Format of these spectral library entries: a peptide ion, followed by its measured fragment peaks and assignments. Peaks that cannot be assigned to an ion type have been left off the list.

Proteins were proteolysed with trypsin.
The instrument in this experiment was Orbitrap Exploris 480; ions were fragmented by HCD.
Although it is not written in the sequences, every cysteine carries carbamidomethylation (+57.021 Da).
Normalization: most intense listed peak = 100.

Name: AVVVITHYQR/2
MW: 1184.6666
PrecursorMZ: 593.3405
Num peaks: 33
101.071 10 imm(Q)
110.071 9 imm(H)
136.076 15 imm(Y)
143.118 53 a2
171.113 78 b2
171.149 12 int. VV-28
175.119 22 y1
185.165 7 int. VI-28
199.144 16 int. VV
213.159 3 int. VI
215.138 3 int. IT
270.181 80 b3
298.210 3 int. VVV
303.177 6 y2
312.227 3 int. VVI
341.255 9 a4
352.678 9 y5^2
369.249 29 b4
409.219 14 y6^2
458.752 20 y7^2
466.240 18 y3
482.328 4 b5
508.288 33 y8^2
557.818 4 y9^2
603.299 36 y4
687.316 3 y5-17
704.346 91 y5
800.407 3 y6-17
817.431 100 y6
899.480 3 y7-17
916.500 79 y7
998.535 3 y8-17
1015.567 45 y8
Confidence in the match: almost certain

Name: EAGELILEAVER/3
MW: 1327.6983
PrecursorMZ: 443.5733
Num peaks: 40
101.071 3 int. AG-28
102.055 44 a1
129.066 2 int. AG
143.118 7 int. AV-28
159.077 3 int. GE-28
171.113 5 int. AV
173.092 6 a2
175.119 33 y1
183.076 10 b2-18
187.071 30 int. GE
199.180 7 int. LI-28
201.087 7 b2
201.124 8 int. VE-28
215.139 12 int. EL-28
227.174 6 int. LI
229.117 3 int. VE
243.133 26 int. EL
258.109 9 b3
282.146 3 int. GEL-18
287.138 8 y2-17
300.155 26 int. GEL
304.161 23 y2
314.172 5 int. LEA
369.140 35 b4-18
371.193 10 int. AGEL
387.152 14 b4
403.230 32 y3
415.240 3 y7^2
472.241 11 a5
474.266 90 y4
482.224 30 b5-18
500.235 28 b5
585.305 18 y5-18
595.308 12 b6-18
603.308 100 y5
613.323 18 b6
716.394 61 y6
726.408 3 b7
829.476 3 y7
855.438 2 b8
Confidence in the match: almost certain

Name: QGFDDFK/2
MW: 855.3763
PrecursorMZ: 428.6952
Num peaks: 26
101.071 10 a1
120.081 100 imm(F)
129.102 39 y1-18
130.086 17 y1-17
147.113 37 y1
158.092 3 a2
168.077 5 b2-18
169.061 9 b2-17
177.102 6 int. GF-28
186.088 5 b2
205.097 2 int. GF
263.101 3 int. FD
276.171 4 y2-18
294.181 54 y2
316.129 5 b3-17
336.154 5 y5^2
378.127 4 int. FDD
409.210 13 y3
419.690 15 precursor-18^2
431.158 5 b4-17
506.222 5 y4-18
524.234 28 y4
545.197 33 b5-18
671.302 9 y5
710.281 2 b6
728.324 9 y6
Confidence in the match: almost certain